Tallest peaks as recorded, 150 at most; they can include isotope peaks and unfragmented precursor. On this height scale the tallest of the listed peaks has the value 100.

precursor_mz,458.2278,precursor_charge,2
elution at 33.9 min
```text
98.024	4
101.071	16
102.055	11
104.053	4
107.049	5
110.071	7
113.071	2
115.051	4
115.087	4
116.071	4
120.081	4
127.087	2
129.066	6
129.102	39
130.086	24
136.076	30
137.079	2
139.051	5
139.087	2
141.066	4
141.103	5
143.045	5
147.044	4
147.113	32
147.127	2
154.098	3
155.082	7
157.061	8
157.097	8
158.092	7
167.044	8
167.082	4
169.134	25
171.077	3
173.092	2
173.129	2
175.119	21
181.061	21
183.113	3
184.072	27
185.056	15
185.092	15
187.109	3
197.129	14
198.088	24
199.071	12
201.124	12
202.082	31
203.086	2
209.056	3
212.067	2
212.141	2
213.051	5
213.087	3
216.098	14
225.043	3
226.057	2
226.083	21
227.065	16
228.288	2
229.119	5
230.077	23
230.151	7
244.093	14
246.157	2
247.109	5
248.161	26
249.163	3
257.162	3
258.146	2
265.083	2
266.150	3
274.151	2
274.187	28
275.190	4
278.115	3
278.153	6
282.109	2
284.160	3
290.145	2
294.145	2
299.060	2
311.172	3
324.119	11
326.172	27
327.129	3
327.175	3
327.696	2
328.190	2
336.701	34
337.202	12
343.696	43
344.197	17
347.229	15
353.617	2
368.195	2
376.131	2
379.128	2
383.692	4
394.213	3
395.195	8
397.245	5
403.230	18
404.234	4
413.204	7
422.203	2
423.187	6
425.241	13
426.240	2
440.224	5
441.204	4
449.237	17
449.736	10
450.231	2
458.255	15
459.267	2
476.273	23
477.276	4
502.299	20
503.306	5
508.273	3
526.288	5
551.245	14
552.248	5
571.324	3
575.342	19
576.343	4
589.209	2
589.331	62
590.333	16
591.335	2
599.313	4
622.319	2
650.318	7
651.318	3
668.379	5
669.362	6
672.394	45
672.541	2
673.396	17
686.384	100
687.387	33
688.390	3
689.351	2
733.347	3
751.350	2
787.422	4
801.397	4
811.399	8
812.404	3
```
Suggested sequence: NDPSVEVR
Assignment confidence: 90%
Next best: none close
Modified residues: none
Calculated mass: 914.4458 Da
Matched intensity: 33%
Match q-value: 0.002
Precursor neutral mass: 914.441 Da
Assignments:
y1: 175.119
y2: 274.187
y3: 403.230
y4: 502.299
y5: 589.331
y6: 686.384
y6²⁺: 343.696
b2: 230.077
b3: 327.129
y1-NH3: 158.092
y2-NH3: 257.162
y5-H2O: 571.324
y6-H2O: 668.379
y6-NH3: 669.362
b2-H2O: 212.067
b2-NH3: 213.051
a2: 202.082
PSV-H2O internal: 266.150
PSV internal: 284.160
PSVE internal: 413.204
Imm-E: 102.055
a2 isotope: 203.086
y2 isotope: 275.190
y6²⁺ isotope: 344.197
y3 isotope: 404.234
y4 isotope: 503.306
y5 isotope: 590.333
y5 2nd isotope: 591.335
y6 isotope: 687.387
y6 2nd isotope: 688.390

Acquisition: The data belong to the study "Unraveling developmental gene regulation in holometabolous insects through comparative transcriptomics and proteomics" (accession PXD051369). Material from Bombyx mori was analysed. The digesting enzyme was trypsin. MS2 spectra: HCD, acquired on Orbitrap Exploris 480.